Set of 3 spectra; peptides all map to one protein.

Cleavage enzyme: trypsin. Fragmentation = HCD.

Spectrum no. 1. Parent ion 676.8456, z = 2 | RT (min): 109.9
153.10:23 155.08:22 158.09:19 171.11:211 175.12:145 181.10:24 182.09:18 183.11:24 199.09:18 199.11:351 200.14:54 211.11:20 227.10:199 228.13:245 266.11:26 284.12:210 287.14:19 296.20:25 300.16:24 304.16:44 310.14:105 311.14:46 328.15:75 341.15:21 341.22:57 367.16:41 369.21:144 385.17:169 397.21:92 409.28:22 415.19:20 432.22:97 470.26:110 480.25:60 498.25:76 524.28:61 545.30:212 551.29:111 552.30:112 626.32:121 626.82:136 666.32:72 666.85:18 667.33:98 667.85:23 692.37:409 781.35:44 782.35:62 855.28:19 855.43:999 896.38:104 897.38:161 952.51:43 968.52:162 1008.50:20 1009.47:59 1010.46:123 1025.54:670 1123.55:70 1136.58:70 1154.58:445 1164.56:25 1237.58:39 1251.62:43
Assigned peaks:
175.12 y1
304.16 y2
432.22 y3
545.30 y4
692.37 y5
855.43 y6
968.52 y7
1025.54 y8
1154.58 y9
626.32 y10++
199.11 b2
328.15 b3
385.17 b4
498.25 b5
158.09 y1-NH3
287.14 y2-NH3
415.19 y3-NH3
1136.58 y9-H2O
181.10 b2-H2O
310.14 b3-H2O
367.16 b4-H2O
480.25 b5-H2O
171.11 a2
300.16 a3
470.26 a5
667.85 precursor-H2O++
227.10 int(PE)
266.11 int(PEG-H2O)
284.12 int(PEG)
311.14 int(YF)
397.21 int(PEGI)
626.82 y10++ 13C
Rank 1: TPEGIYFLQER
Reliability: 99%

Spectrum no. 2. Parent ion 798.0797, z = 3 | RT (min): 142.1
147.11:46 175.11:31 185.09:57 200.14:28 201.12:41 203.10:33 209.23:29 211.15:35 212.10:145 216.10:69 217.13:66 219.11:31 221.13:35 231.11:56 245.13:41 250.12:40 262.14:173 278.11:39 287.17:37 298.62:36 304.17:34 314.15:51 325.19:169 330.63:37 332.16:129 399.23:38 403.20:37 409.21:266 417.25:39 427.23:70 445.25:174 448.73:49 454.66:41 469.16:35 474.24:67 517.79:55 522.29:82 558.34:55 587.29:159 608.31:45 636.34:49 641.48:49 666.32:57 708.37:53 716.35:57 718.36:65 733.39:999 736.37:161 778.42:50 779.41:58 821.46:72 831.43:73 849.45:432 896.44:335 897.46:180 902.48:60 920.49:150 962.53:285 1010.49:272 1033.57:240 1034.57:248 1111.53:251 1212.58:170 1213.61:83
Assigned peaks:
147.11 y1
262.14 y2
409.21 y3
522.29 y4
636.34 y5
733.39 y6
896.44 y7
448.73 y7++
1010.49 y8
1111.53 y9
1212.58 y10
211.15 b2
445.25 b4
558.34 b5
778.42 b7
849.45 b8
962.53 b9
1033.57 b10
716.35 y6-NH3
427.23 b4-H2O
831.43 b8-H2O
417.25 a4
821.46 a8
175.11 int(TT-CO)
185.09 int(TT-H2O)
201.12 int(SL)
203.10 int(TT)
212.10 int(PN)
216.10 int(TN)
217.13 int(PF-CO)
219.11 int(AF)
245.13 int(PF)
250.12 int(NY-CO)
278.11 int(NY)
314.15 int(PFS-H2O)
325.19 int(PNL)
332.16 int(PFS)
608.31 int(PFSLY)
1034.57 b10 13C
Rank 1: IPFSLYGALAFTTNYPNLFDK
Reliability: 99%

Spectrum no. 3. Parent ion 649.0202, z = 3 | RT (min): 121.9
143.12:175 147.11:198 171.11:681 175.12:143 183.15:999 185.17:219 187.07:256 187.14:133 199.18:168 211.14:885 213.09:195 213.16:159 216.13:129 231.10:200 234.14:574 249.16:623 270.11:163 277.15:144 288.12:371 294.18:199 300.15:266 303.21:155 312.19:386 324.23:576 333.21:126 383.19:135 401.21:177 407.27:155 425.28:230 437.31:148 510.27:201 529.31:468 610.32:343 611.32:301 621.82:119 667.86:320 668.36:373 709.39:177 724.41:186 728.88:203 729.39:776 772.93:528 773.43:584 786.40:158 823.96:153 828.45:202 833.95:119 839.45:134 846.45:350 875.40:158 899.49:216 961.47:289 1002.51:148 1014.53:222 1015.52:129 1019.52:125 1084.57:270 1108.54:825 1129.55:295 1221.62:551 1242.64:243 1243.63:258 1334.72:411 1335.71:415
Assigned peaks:
147.11 y1
234.14 y2
333.21 y3
610.32 y5
709.39 y6
846.45 y7
961.47 y8
1108.54 y9
1221.62 y10
611.32 y10++
1334.72 y11
667.86 y11++
724.41 y12++
772.93 y13++
171.11 b2
300.15 b3
401.21 b4
668.36 b12++
216.13 y2-H2O
383.19 b4-H2O
143.12 a2
183.15 int(PI-CO)
187.07 int(GE)
211.14 int(PI)
213.09 int(ET-H2O)
231.10 int(ET)
270.11 int(GET-H2O)
288.12 int(GET)
294.18 int(TPI-H2O)
312.19 int(TPI)
324.23 int(PIL)
425.28 int(TPIL)
437.31 int(PILI)
773.43 y13++ 13C
1335.71 y11 13C
Rank 1: LGETPILIFDHVNYVSK
Reliability: 99%

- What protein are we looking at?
  L,D-TPase catalytic domain-containing protein (B9G79_13260, A0A1Z3NAG1, Bdellovibrio bacteriovorus).

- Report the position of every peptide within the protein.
  TPEGIYFLQER (96-106), IPFSLYGALAFTTNYPNLFDK (112-132), LGETPILIFDHVNYVSK (176-192).

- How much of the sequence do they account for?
  The peptides include 49 of the 332 residues of the protein (15%).